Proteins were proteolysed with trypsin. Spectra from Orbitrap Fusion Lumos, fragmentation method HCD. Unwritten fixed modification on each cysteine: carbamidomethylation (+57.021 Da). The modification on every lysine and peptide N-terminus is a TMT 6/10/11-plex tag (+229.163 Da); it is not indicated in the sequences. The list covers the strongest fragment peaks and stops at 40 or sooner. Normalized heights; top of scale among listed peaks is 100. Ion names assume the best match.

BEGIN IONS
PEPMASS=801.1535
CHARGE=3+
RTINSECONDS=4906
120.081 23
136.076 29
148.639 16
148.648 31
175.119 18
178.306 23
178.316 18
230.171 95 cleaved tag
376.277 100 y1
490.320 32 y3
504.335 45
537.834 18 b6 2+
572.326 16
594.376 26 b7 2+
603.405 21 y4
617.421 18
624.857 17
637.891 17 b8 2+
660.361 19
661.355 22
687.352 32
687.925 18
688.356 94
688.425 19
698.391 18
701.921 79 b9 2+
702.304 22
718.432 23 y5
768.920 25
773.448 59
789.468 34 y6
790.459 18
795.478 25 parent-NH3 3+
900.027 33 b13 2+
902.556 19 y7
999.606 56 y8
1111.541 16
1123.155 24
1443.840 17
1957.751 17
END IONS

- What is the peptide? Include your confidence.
  - TTGDKILSQPLADIGGK (very likely)

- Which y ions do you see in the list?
  y1, y3, y4, y5, y6, y7 and y8.

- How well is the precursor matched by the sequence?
  A theoretical m/z of 801.1472 puts the error at +7.9 ppm.